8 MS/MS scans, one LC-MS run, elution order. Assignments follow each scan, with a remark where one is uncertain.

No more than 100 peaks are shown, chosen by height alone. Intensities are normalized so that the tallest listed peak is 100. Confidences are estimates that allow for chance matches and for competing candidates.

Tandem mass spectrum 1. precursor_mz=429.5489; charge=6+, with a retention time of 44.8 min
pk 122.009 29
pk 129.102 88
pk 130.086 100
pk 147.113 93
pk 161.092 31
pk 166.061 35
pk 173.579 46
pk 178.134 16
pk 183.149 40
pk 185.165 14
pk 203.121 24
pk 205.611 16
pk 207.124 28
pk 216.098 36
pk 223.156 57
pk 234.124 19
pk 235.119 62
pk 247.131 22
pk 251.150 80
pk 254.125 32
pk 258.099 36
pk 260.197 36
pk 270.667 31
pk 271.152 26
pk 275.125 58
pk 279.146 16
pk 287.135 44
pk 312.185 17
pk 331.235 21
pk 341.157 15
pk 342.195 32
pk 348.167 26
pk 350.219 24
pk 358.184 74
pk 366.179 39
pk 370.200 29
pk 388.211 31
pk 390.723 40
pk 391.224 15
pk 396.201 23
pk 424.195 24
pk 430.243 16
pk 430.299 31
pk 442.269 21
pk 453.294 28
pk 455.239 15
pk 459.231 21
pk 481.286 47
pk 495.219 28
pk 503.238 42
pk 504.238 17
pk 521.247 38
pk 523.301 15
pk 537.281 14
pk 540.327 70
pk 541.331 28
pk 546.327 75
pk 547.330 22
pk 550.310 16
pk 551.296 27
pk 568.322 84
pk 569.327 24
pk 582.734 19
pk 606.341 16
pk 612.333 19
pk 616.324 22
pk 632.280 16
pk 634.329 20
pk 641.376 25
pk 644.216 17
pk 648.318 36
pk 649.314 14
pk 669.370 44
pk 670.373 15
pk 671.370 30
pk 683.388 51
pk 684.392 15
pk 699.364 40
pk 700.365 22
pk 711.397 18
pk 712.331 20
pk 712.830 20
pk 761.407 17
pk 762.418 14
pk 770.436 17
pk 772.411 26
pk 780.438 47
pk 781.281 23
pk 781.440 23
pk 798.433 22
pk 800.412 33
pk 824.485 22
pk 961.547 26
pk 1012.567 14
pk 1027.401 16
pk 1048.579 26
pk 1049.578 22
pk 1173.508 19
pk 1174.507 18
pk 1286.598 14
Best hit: TSNRPLMVIHHLDEC[Methylthio]PHSQALK
Certainty: firm, 99%
Other contenders: none in contention
Modifications: methylthio (MMTS) blocking on C15 | Precursor mass error: -0.4 ppm | Matched intensity: 45% | Backbone bonds with an ion: 13 of 21 | From protein: Anterior gradient protein 2 homolog (Agr2, O88312) | Measured neutral mass: 2571.250 Da
Annotation:
129.102,y1-H2O
130.086,y1-NH3
147.113,y1
161.092,a2
260.197,y2
287.135,SQA internal
331.235,y3
342.195,y6 2+
350.219,VIH internal
358.184,SNR internal
366.179,HLD internal
388.211,IHH internal
390.723,y7 2+
391.224,y7 2+ M+1
424.195,HSQA internal
442.269,y4-NH3
455.239,SNRP internal
459.231,b4
481.286,NRPL internal
495.219,HLDE internal
503.238,HHLD internal
504.238,HHLD internal M+1
521.247,PHSQA internal
546.327,y5
547.330,y5 M+1
634.329,PHSQAL internal
641.376,a6
669.370,b6
670.373,b6 M+1
683.388,y6
684.392,y6 M+1
712.331,y12 2+
712.830,y12 2+ M+1
780.438,y7
781.440,y7 M+1
800.412,b7
1012.567,b9
1173.508,y10
1174.507,y10 M+1
1286.598,y11

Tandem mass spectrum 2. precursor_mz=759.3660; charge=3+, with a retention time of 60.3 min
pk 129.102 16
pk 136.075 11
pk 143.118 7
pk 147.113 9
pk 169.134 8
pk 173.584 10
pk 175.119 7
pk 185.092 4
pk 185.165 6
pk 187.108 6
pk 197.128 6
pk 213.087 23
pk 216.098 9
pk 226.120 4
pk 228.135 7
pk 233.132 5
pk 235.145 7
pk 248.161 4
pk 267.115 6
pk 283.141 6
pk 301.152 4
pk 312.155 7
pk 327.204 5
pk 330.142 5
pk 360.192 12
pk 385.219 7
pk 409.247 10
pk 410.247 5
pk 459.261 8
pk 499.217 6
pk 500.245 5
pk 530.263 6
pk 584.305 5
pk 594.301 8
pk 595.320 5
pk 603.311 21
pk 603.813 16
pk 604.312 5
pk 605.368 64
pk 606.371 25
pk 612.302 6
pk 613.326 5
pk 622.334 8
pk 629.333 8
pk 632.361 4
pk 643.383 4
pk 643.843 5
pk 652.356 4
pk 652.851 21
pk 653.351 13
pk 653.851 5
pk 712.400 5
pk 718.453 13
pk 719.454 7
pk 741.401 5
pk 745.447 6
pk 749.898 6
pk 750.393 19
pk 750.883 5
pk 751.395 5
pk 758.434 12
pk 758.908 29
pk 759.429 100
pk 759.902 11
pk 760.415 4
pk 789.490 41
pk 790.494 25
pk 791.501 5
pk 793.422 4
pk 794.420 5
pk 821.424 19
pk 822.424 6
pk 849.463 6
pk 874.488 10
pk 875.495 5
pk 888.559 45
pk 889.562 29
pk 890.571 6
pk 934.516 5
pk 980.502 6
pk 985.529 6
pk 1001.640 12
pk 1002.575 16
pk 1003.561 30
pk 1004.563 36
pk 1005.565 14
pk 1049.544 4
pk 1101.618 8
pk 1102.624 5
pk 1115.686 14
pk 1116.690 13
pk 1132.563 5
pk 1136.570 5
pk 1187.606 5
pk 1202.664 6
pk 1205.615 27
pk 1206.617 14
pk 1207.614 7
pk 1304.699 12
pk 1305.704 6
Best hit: no peptide assigned
Measured neutral mass: 2275.076 Da

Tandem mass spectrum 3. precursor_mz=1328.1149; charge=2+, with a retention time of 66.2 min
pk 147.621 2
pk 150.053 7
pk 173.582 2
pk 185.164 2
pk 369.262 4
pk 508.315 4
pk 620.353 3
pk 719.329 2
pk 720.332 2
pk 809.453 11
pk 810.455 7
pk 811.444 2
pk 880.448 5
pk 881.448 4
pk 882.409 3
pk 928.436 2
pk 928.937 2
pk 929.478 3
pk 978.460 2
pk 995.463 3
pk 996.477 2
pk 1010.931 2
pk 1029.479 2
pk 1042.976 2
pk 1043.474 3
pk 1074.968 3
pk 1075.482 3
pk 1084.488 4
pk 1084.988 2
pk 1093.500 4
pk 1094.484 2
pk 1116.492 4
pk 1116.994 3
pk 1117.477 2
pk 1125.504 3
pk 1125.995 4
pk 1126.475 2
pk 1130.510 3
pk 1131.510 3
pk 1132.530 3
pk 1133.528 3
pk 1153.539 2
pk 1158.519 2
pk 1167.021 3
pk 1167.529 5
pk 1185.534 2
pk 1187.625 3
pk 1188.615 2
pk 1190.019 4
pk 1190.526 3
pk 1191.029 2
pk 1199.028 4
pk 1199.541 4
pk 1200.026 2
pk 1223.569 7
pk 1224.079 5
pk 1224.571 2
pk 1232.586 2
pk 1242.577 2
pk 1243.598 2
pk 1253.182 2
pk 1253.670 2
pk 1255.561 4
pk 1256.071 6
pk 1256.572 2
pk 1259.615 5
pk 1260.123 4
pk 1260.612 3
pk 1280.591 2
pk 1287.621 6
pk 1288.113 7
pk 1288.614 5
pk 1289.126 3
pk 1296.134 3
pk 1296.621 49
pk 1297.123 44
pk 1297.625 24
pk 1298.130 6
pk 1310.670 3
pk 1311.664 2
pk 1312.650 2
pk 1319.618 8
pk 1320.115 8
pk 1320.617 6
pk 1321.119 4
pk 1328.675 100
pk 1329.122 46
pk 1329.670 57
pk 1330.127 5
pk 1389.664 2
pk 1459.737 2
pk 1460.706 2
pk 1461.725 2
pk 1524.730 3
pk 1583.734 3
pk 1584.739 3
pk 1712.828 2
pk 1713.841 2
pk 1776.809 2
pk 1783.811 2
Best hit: LVRPEVDVM[Oxidation]C[Methylthio]TAFHDNEETFLK
Certainty: firm, 99%
Other contenders: none in contention
Modifications: oxidation on M9 and methylthio (MMTS) blocking on C10 | Precursor mass error: -1.0 ppm | Matched intensity: 13% | Backbone bonds with an ion: 6 of 21 | From protein: Albumin (ALB, P02768) | Measured neutral mass: 2654.215 Da
Annotation:
185.164,a2
369.262,b3
508.315,y4
809.453,b7
810.455,b7 M+1
880.448,y7
881.448,y7 M+1
995.463,y8
1132.530,y9
1133.528,y9 M+1
1190.019,b20-NH3 2+
1190.526,b20-NH3 2+ M+1
1191.029,b20-NH3 2+ M+2
1312.650,b12-CH4SO
1319.618,precursor-NH3 2+
1320.115,precursor-NH3 2+ M+1
1320.617,precursor-NH3 2+ M+2
1321.119,precursor-NH3 2+ M+3

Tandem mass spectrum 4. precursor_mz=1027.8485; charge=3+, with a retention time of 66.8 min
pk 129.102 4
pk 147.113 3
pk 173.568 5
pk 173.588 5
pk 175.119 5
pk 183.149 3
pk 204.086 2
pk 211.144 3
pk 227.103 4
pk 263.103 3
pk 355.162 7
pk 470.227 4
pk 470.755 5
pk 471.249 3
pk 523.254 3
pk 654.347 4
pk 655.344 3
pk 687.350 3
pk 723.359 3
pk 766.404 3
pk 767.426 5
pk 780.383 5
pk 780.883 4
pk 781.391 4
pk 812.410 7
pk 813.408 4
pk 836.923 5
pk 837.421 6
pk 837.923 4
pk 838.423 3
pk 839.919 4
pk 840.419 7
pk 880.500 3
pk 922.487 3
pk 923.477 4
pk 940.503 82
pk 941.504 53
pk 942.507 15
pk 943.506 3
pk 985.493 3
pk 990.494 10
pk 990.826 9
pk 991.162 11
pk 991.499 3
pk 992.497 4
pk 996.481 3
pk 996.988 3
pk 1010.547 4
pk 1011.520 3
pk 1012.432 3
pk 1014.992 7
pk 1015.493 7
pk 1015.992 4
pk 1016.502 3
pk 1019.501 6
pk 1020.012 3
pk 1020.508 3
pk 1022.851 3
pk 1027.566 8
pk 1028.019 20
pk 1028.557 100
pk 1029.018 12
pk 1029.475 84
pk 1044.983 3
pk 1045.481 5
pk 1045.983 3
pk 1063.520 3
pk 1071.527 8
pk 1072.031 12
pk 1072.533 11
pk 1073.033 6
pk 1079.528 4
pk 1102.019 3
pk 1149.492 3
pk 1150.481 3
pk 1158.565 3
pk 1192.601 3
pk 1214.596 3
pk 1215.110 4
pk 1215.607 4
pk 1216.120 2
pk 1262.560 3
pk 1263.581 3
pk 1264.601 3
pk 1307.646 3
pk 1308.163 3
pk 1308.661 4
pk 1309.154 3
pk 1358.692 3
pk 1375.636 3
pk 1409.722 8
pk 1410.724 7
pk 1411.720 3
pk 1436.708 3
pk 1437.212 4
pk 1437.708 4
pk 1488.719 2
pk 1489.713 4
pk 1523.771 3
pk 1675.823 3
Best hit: IPEQSVLLLHAC[Methylthio]AHNPTGVDPRPEQWK
Certainty: firm, 99%
Other contenders: none in contention
Modifications: methylthio (MMTS) blocking on C12 | Precursor mass error: -2.8 ppm | Matched intensity: 40% | Backbone bonds with an ion: 11 of 26 | From protein: Aspartate aminotransferase, mitochondrial (Got2, P05202) | Measured neutral mass: 3080.524 Da
Annotation:
129.102,y1-H2O
147.113,y1
183.149,a2
211.144,b2
355.162,PEQ internal
470.227,PTGVD internal
470.755,y7 2+
654.347,b6
655.344,b6 M+1
687.350,y5
767.426,b7
836.923,b15 2+
837.421,b15 2+ M+1
837.923,b15 2+ M+2
838.423,b15 2+ M+3
880.500,b8
922.487,y7-H2O
923.477,y7-NH3
940.503,y7
941.504,y7 M+1
942.507,y7 M+2
943.506,y7 M+3
1044.983,y18 2+
1045.481,y18 2+ M+1
1045.983,y18 2+ M+2
1071.527,b20 2+
1072.031,b20 2+ M+1
1072.533,b20 2+ M+2
1073.033,b20 2+ M+3
1214.596,y21 2+
1307.646,y23 2+
1409.722,y12
1410.724,y12 M+1
1411.720,y12 M+2
1523.771,y13

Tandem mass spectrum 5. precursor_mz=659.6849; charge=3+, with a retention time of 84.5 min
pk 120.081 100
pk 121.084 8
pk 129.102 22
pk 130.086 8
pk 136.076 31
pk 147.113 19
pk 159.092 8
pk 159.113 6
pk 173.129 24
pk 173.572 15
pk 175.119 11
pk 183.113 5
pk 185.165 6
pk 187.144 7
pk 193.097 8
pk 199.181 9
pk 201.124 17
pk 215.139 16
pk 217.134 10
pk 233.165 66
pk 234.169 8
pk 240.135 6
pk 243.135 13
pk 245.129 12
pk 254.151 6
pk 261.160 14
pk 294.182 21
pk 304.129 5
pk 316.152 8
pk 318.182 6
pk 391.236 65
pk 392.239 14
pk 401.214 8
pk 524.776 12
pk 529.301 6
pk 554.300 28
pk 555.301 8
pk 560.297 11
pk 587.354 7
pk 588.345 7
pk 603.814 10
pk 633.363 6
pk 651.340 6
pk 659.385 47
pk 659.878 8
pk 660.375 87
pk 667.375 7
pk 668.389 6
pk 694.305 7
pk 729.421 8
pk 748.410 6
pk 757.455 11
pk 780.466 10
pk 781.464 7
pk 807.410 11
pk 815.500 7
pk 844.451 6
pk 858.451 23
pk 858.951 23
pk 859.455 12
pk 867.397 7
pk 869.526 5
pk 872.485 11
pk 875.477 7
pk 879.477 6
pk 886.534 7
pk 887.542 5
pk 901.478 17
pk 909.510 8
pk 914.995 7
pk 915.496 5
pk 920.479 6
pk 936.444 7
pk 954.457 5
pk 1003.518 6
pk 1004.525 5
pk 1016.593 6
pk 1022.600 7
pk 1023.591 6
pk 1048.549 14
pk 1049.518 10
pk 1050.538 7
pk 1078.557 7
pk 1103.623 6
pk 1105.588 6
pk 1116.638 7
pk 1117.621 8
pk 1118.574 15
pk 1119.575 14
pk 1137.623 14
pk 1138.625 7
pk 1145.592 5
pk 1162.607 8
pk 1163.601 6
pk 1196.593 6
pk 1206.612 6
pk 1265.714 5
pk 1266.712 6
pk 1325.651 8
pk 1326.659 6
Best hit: none found
Measured neutral mass: 1976.033 Da
Part of the spectrum fits: FLGYTEKDLELLYPFK/3 at m/z 659.35, with y1 147.113, b2 261.160, y2 294.182, b3 318.182, y3 391.236, y4 554.300, y6 780.466, y7 909.510, b8 954.457, y9 1137.623, y10 1265.714

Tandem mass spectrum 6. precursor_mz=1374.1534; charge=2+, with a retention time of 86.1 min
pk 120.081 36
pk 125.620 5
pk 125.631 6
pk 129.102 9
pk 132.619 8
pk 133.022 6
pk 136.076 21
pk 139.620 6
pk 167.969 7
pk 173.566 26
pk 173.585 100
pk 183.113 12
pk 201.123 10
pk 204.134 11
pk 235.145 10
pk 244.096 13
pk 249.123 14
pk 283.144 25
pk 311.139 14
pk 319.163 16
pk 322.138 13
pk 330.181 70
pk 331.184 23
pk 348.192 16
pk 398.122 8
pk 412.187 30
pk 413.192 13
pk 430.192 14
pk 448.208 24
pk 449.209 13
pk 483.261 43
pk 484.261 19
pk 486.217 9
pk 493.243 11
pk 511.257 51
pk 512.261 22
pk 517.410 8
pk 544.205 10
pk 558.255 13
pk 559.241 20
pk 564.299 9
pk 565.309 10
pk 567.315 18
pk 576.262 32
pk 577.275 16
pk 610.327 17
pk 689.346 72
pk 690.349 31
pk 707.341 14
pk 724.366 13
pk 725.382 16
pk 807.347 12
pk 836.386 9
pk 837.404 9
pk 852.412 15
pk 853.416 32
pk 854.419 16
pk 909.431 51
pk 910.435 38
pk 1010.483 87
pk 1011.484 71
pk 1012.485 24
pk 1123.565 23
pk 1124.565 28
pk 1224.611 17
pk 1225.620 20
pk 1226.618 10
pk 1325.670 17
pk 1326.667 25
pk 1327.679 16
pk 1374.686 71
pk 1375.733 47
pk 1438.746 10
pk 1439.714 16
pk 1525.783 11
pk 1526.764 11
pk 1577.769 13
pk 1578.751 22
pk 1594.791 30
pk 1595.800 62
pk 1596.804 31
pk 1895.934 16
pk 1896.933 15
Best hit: no reliable match
Measured neutral mass: 2746.292 Da

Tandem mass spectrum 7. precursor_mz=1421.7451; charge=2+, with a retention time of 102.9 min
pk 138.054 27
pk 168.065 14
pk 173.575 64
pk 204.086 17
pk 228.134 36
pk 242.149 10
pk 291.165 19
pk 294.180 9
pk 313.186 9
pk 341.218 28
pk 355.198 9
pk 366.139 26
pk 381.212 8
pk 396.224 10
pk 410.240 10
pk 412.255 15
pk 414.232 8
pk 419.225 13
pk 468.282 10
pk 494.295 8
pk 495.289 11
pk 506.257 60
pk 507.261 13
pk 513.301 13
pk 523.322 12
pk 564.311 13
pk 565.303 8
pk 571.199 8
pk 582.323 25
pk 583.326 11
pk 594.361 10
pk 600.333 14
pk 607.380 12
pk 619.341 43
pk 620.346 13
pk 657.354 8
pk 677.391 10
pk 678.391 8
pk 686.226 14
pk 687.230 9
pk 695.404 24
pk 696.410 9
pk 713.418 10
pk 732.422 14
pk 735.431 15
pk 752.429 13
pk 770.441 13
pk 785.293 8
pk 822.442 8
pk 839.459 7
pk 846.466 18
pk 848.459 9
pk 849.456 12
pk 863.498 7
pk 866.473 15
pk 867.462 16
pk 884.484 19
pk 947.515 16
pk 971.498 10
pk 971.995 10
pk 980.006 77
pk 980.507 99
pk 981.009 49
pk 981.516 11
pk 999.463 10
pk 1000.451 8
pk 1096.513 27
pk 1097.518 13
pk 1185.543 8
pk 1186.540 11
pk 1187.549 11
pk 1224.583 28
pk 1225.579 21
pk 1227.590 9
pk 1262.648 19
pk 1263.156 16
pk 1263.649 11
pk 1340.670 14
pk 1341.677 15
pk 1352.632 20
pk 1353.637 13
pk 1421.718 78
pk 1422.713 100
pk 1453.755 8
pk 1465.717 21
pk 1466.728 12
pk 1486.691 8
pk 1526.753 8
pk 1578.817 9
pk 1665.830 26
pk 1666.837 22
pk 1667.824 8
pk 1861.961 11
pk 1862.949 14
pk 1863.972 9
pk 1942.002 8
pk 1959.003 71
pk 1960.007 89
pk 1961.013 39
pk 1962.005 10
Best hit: VQLATSIGNPPVSLLQQC[Methylthio]TNILSQGSK
Certainty: firm, 99%
Other contenders: none in contention
Modifications: methylthio (MMTS) blocking on C18 | Precursor mass error: +1.0 ppm | Matched intensity: 61% | Backbone bonds with an ion: 20 of 26 | From protein: General vesicular transport factor p115 (Uso1, Q9Z1Z0) | Measured neutral mass: 2841.476 Da
Annotation:
228.134,b2
242.149,QL internal
291.165,y3
294.180,PPV internal
313.186,QLA internal
341.218,b3
381.212,PPVS internal
412.255,b4
414.232,QLAT internal
419.225,y4
494.295,PPVSL internal
495.289,b5-H2O
506.257,y5
507.261,y5 M+1
513.301,b5
582.323,b6-H2O
583.326,b6-H2O M+1
600.333,b6
607.380,PPVSLL internal
619.341,y6
620.346,y6 M+1
695.404,b7-H2O
696.410,b7-H2O M+1
713.418,b7
732.422,y7
752.429,b8-H2O
770.441,b8
846.466,y8
866.473,b9-H2O
867.462,b9-NH3
884.484,b9
947.515,y9
971.498,y18-NH3 2+
971.995,y18-NH3 2+ M+1
980.006,y18 2+
980.507,y18 2+ M+1
981.009,y18 2+ M+2
981.516,y18 2+ M+3
1096.513,y10
1097.518,y10 M+1
1352.632,y12
1353.637,y12 M+1
1465.717,y13
1466.728,y13 M+1
1665.830,y15
1666.837,y15 M+1
1861.961,y17
1862.949,y17 M+1
1959.003,y18
1960.007,y18 M+1
1961.013,y18 M+2
1962.005,y18 M+3

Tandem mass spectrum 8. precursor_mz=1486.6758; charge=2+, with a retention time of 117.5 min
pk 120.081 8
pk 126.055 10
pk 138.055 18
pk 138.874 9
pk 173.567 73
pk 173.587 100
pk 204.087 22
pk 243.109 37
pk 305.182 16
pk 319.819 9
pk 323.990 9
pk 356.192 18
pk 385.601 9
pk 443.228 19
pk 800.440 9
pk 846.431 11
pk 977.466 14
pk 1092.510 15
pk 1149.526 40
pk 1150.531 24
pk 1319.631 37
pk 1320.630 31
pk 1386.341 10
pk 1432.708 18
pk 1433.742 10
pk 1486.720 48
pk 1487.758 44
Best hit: NQISPFISQMC[Methylthio]NMLGLGDMNADQLASK
Certainty: good, 90%
Other contenders: none in contention
Modifications: methylthio (MMTS) blocking on C11 | Precursor mass error: +0.0 ppm | Matched intensity: 44% | Backbone bonds with an ion: 11 of 26 | From protein: ATPase GET3 (Get3, O54984) | Measured neutral mass: 2971.337 Da
Annotation:
120.081,imm F
243.109,b2
305.182,y3
356.192,b3
443.228,b4
800.440,b7
846.431,y8
977.466,y9
1092.510,y10
1149.526,y11
1150.531,y11 M+1
1319.631,y13
1320.630,y13 M+1
1432.708,y14

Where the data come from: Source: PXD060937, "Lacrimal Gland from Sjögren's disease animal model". Species of origin: Mus musculus. Lacrimal glands lysed in 8 M urea buffer, sonicated; 200 µg protein digested with trypsin/Lys-C on S-Trap; nanoLC (C18, 120 min gradient) on Orbitrap Fusion, DDA top-20 HCD, label-free quantitation. Recorded for this sample: material: lacrimal gland; strain: BALB/c; health: healthy control; time: 38 weeks of age; extract: urea lysate, S-Trap tryptic digest. Protein cleavage by trypsin. Spectra were recorded on Orbitrap Fusion ETD using HCD fragmentation.